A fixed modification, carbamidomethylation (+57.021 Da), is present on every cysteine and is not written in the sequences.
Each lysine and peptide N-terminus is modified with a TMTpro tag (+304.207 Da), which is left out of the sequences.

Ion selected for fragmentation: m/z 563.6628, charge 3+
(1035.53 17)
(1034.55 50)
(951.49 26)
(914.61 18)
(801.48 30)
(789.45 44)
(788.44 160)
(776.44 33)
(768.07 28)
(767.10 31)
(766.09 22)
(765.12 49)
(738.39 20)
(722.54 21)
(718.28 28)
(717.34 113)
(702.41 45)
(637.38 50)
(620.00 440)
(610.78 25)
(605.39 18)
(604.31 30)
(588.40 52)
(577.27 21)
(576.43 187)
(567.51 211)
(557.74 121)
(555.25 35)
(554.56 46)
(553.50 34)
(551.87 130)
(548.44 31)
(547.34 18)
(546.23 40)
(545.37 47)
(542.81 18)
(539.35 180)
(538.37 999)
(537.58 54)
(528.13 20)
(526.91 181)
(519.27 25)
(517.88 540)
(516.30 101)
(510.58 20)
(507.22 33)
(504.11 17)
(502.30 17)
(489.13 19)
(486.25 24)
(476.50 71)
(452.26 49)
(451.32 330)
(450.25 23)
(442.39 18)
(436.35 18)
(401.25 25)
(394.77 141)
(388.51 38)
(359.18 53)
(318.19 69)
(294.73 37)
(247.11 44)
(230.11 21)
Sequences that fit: {"SDPLAYTVSK": "99%"}
Precursor error: +1.4 ppm | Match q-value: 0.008 | Protein: Histone-lysine N-methyltransferase SMYD3 (Smyd3, Q4V8B9) | Organism: Rattus norvegicus
Fragment ions:
- 451.32: y1 +K
- 538.37: y2 +S
- 637.38: y3 +V
- 738.39: y4 +T
- 507.22: b2 +SD
- 604.31: b3 +P
- 717.34: b4 +L
- 788.44: b5 +A
- 394.77: b5^2
- 951.49: b6 +Y
- 526.91: b7^2 +T
- 620.00: b9^2 +VS
- 1034.55: b7-H2O
- 517.88: b7-H2O^2
- 567.51: b8-H2O^2
- 576.43: b8^2 or a3
- 557.74: prec-H2O^3
- 452.26: y1 13C
- 539.35: y2 13C
- 718.28: b4 13C
- 789.45: b5 13C
- 1035.53: b7-H2O 13C

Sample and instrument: Organism of origin: Rattus norvegicus. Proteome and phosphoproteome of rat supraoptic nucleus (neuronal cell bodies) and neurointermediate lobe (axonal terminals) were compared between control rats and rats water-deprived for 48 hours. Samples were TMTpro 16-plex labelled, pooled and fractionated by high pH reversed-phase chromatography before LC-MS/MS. Sample conditions: strain: Sprague Dawley; material: supraoptic nucleus (neuronal cell bodies); group: treatments mixed within TMT plex: control and 48 h water deprivation; fraction: 12. Protease: trypsin. Spectra from Orbitrap Fusion Lumos, fragmentation method CID. Fragments were measured at unit resolution, so match them within 0.5 m/z.